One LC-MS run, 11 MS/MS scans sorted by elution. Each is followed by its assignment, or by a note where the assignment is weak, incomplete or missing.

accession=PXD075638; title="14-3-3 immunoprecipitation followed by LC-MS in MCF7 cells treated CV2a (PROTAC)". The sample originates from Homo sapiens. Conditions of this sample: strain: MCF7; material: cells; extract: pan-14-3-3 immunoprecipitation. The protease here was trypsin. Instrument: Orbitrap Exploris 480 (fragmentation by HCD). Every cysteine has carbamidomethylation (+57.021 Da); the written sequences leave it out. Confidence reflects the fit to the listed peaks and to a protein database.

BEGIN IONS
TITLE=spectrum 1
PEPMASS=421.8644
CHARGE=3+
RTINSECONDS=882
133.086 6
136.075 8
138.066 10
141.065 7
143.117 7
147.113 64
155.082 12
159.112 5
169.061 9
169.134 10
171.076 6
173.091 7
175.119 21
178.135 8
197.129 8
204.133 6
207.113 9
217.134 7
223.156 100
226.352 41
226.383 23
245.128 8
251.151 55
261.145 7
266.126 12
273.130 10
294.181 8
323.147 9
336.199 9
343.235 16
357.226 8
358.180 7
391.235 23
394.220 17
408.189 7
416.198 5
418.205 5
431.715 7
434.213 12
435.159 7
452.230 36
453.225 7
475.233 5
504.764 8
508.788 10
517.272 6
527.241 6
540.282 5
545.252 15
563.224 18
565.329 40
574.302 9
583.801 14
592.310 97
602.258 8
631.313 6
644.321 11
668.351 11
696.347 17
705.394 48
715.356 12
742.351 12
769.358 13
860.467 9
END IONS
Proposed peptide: QGESFAVHTCK
Est. probability: 0.99
Theoretical neutral mass: 1262.5714 Da
Share of listed intensity explained: 16%
Backbone bonds with an ion: 7 of 10
Peaks accounted for: 147.113: y1+; 545.252: y4+; 715.356: y6+; 644.321: y5+; 273.130: y4++; 169.061: b2-NH3+; 602.258: b6-H2O+; 408.189: y3+; 431.715: y7++; 358.180: y6++; 527.241: y4-H2O+; 475.233: y8++

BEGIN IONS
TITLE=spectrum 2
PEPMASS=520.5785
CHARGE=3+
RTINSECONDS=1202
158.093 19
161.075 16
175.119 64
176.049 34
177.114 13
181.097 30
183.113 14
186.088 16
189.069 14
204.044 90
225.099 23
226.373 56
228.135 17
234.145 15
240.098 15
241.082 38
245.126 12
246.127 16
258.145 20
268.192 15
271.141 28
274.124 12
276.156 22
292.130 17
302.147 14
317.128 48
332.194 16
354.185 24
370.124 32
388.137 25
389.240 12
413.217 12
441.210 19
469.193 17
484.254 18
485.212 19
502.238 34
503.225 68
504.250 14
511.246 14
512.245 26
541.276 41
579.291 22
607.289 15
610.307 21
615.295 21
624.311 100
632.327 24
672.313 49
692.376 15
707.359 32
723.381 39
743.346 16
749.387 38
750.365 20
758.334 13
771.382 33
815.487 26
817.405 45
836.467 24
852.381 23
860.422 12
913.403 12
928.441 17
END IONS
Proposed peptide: EEEVQQGQQDLEK
Est. probability: 0.90
Theoretical neutral mass: 1558.7111 Da
Share of listed intensity explained: 16%
Backbone bonds with an ion: 5 of 12
Peaks accounted for: 817.405: y7+; 241.082: b2-H2O+; 370.124: b3-H2O+; 388.137: b3+; 632.327: y5+; 276.156: y2+; 615.295: y5-NH3+; 258.145: y2-H2O+; 469.193: b4-H2O+; 928.441: y8-NH3+; 389.240: y3+

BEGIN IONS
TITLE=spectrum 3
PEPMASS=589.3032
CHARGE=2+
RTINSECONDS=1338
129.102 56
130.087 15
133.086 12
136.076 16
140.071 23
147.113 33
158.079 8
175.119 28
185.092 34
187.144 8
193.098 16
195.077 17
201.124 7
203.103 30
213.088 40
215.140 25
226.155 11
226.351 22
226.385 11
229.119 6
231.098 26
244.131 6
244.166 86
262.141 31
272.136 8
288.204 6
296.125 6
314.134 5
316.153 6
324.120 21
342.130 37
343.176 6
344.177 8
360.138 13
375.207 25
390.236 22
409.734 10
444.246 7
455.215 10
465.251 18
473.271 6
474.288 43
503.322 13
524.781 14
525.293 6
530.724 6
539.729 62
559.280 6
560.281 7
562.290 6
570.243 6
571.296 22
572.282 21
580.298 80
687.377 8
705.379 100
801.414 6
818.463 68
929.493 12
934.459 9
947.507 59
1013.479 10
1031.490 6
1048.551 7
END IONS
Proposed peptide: ETELDSLKDK
Est. probability: 0.99
Theoretical neutral mass: 1176.5874 Da
Share of listed intensity explained: 55%
Backbone bonds with an ion: 8 of 9
Peaks accounted for: 705.379: y6+; 580.298: parent-H2O++; 818.463: y7+; 947.507: y8+; 129.102: y1-H2O+; 213.088: b2-H2O+; 342.130: b3-H2O+; 147.113: y1+; 262.141: y2+; 203.103: a2+; 231.098: b2+; 390.236: y3+; 465.251: y8-H2O++; 130.087: y1-NH3+; 524.781: y9++; 360.138: b3+; 503.322: y4+; 929.493: y8-H2O+; 1013.479: b9-H2O+; 409.734: y7++; 455.215: b4-H2O+; 201.124: internal-SL; 1048.551: y9+; 444.246: internal-DSLK; 229.119: internal-LD; 1031.490: b9+; 316.153: internal-LDS; 570.243: b5-H2O+; 244.131: y2-H2O+

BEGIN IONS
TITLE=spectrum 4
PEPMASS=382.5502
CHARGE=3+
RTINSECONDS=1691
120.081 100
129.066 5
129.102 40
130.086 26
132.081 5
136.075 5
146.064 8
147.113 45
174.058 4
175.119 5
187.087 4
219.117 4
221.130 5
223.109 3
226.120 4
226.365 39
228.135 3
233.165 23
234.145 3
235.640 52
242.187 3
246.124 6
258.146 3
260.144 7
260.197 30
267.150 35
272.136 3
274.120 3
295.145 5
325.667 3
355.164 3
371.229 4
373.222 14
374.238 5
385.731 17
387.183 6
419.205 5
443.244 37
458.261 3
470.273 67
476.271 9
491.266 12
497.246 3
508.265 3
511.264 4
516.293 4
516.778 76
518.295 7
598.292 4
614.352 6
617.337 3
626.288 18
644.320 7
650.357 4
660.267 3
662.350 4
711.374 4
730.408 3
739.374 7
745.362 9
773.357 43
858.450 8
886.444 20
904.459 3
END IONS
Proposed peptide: LFDRPQELK
Est. probability: 0.99
Theoretical neutral mass: 1144.6241 Da
Share of listed intensity explained: 52%
Backbone bonds with an ion: 6 of 8
Peaks accounted for: 120.081: immonium F; 516.778: y8++; 147.113: y1+; 129.102: y1-H2O+; 443.244: y7++; 260.197: y2+; 130.086: y1-NH3+; 233.165: a2+; 886.444: b7+; 385.731: y6++; 491.266: b8-H2O++; 858.450: a7+; 614.352: y5+; 419.205: internal-FDR; 226.120: internal-PQ; 371.229: y3-H2O+; 511.264: internal-RPQE; 242.187: y2-H2O+; 355.164: internal-PQE; 508.265: y8-NH3++; 497.246: internal-DRPQ; 272.136: internal-DR

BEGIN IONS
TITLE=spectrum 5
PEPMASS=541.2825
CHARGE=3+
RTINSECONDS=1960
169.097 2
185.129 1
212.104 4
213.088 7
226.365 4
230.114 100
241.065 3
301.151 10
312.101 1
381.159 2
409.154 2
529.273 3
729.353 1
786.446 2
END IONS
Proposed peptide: LAALGGGAGPGAAEPEQR
Est. probability: 0.60
Peaks accounted for: 529.273: y4+; 185.129: b2+; 729.353: y6+

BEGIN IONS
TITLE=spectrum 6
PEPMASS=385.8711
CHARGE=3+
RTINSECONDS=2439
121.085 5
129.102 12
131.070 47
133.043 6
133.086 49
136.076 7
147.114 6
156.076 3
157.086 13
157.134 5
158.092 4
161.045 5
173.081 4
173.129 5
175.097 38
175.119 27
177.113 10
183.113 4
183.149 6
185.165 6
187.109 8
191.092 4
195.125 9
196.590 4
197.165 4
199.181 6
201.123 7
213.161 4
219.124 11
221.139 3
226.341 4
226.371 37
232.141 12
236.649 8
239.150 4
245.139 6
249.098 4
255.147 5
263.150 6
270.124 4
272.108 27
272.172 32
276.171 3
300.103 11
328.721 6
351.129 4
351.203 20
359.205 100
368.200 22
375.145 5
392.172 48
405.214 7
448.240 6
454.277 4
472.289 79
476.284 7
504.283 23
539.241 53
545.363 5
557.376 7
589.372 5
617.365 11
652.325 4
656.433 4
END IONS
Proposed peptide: KFEVLFCGR
Est. probability: 0.99
Theoretical neutral mass: 1154.5907 Da
Share of listed intensity explained: 25%
Backbone bonds with an ion: 7 of 8
Peaks accounted for: 539.241: y4+; 392.172: y3+; 175.119: y1+; 504.283: b4+; 232.141: y2+; 617.365: b5+; 476.284: a4+; 405.214: b3+; 133.043: immonium C(cam); 375.145: y3-NH3+; 589.372: a5+; 270.124: y4++; 158.092: y1-NH3+; 652.325: y5+; 196.590: y3++; 276.171: b2+

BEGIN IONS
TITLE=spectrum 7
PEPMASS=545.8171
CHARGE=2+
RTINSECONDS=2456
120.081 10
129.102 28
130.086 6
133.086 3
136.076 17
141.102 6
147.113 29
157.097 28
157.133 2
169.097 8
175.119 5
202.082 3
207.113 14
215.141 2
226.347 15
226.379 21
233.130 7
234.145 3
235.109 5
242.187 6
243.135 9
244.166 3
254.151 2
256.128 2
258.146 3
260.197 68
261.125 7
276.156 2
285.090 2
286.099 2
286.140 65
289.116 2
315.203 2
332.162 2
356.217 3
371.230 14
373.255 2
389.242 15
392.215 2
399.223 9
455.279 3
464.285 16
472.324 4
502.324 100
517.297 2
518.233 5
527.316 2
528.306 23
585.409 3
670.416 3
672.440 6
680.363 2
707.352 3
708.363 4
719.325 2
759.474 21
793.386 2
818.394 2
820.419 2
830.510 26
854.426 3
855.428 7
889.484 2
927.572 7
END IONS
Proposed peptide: YPASSLVVVR
Est. probability: 0.99
Theoretical neutral mass: 1089.6182 Da
Share of listed intensity explained: 19%
Backbone bonds with an ion: 8 of 9
Peaks accounted for: 830.510: y8+; 759.474: y7+; 136.076: immonium Y; 464.285: y9++; 233.130: a2+; 927.572: y9+; 261.125: b2+; 672.440: y6+; 175.119: y1+; 472.324: y4+; 585.409: y5+; 455.279: y9-H2O++; 373.255: y3+; 256.128: internal-PAS; 332.162: b3+

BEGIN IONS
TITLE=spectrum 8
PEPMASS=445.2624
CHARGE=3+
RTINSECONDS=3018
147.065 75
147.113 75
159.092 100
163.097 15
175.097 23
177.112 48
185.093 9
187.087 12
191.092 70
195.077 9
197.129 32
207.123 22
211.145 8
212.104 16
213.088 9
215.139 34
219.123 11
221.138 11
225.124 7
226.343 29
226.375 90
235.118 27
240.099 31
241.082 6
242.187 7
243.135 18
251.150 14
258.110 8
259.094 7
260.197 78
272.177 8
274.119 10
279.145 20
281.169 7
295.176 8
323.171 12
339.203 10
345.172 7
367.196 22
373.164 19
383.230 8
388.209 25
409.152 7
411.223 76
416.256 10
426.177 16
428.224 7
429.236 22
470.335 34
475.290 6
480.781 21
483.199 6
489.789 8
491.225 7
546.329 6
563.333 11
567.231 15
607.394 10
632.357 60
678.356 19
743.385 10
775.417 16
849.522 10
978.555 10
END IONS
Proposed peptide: ELIEELHPIIK
Est. probability: 0.99
Theoretical neutral mass: 1332.7653 Da
Share of listed intensity explained: 23%
Backbone bonds with an ion: 7 of 10
Peaks accounted for: 260.197: y2+; 147.113: y1+; 215.139: a2+; 470.335: y4+; 480.781: y8-H2O++; 243.135: b2+; 849.522: y7+; 978.555: y8+; 607.394: y5+; 416.256: y7-H2O++; 489.789: y8++; 225.124: b2-H2O+; 242.187: y2-H2O+; 546.329: y9++

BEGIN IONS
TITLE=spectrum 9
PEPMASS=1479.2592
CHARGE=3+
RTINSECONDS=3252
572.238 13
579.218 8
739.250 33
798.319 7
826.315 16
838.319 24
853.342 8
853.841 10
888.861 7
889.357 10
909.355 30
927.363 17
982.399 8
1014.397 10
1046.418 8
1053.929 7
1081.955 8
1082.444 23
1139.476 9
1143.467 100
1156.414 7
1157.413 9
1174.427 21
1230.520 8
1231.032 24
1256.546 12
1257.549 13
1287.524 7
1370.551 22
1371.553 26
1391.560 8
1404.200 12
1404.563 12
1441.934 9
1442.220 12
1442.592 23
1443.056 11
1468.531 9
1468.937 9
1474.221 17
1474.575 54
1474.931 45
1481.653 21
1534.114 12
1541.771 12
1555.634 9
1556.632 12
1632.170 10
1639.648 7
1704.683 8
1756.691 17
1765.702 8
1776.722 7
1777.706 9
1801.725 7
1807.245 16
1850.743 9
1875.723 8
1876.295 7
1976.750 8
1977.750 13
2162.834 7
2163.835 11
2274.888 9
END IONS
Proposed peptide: DIGCDQHTSCPVGQTCCPSLGGSWACCQLPHAVCCEDR
Est. probability: 0.90
Theoretical neutral mass: 4434.7520 Da
Share of listed intensity explained: 46%
Backbone bonds with an ion: 15 of 37
Peaks accounted for: 1143.467: y9+; 739.250: y5+; 909.355: y7+; 1371.553: b12+ M+1; 838.319: y6+; 1370.551: b12+; 1174.427: b10+; 927.363: b8+; 826.315: b7+; 1977.750: b17+ M+1; 1257.549: y10+ M+1; 572.238: y9++; 1256.546: y10+; 1556.632: b14+ M+1; 1014.397: b9+; 1555.634: b14+; 1157.413: b10-NH3+; 579.218: y4+; 1704.683: y13+; 1976.750: b17+; 1046.418: y8+; 1230.520: y21++; 798.319: a7+; 1639.648: b15-NH3+; 1156.414: b10-H2O+

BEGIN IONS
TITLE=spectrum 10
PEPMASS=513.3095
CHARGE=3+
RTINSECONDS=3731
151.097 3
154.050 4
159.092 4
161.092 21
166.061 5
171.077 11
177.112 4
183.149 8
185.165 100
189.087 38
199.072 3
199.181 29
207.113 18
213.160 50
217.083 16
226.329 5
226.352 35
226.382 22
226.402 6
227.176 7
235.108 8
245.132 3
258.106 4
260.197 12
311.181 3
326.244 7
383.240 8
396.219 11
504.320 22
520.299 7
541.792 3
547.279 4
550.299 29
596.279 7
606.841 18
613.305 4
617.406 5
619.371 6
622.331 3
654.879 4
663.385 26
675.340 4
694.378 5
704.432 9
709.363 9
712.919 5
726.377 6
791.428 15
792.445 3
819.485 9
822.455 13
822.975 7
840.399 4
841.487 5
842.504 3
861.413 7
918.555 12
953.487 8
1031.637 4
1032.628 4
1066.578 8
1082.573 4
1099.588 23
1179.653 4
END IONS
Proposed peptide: LVLIGSNHSLPFLK
Est. probability: 0.99
Theoretical neutral mass: 1536.9028 Da
Share of listed intensity explained: 47%
Backbone bonds with an ion: 9 of 13
Peaks accounted for: 185.165: a2+; 213.160: b2+; 199.181: internal-LI-CO; 550.299: y10++; 663.385: y12++; 1099.588: y10+; 504.320: y4+; 606.841: y11++; 260.197: y2+; 704.432: y6+; 227.176: internal-LI; 326.244: b3+; 841.487: y7+; 712.919: y13++; 617.406: y5+; 654.879: y12-NH3++; 1082.573: y10-NH3+; 541.792: y10-NH3++
Further peaks fit a co-eluting peptide: STSESFIQHIVSLVHHVK/4 at m/z 512.78, with 189.087: b2+; 383.240: y3+; 520.299: y4+; 619.371: y5+; 819.485: y7+; 918.555: y8+; 1031.637: y9+

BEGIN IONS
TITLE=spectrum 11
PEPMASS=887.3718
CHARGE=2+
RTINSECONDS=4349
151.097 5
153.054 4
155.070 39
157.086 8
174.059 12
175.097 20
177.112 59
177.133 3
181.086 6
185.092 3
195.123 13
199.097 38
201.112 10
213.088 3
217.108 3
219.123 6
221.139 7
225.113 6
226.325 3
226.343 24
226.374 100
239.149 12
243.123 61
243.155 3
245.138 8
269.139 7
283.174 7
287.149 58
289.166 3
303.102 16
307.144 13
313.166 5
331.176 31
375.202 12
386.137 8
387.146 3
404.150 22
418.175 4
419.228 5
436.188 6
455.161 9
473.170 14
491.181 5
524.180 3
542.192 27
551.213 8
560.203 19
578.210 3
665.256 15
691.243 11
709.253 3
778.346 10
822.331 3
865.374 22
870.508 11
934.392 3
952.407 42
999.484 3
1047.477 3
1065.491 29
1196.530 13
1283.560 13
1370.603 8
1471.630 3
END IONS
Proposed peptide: (+42.01)-METSSMLSSLNDECK
Est. probability: 0.99
Theoretical neutral mass: 1772.7267 Da
Share of listed intensity explained: 33%
Backbone bonds with an ion: 13 of 14
Peaks accounted for: 952.407: y8+; 1065.491: y9+; 865.374: y7+; 404.150: b3+; 560.203: b5-H2O+; 303.102: b2+; 665.256: y5+; 473.170: b4-H2O+; 1196.530: y10+; 307.144: y2+; 1283.560: y11+; 174.059: b1+; 691.243: b6-H2O+; 778.346: y6+; 386.137: b3-H2O+; 1370.603: y12+; 551.213: y4+; 436.188: y3+; 491.181: b4+; 418.175: y3-H2O+; 578.210: b5+; 822.331: b7+; 1047.477: y9-H2O+; 709.253: b6+; 934.392: y8-H2O+; 1471.630: y13+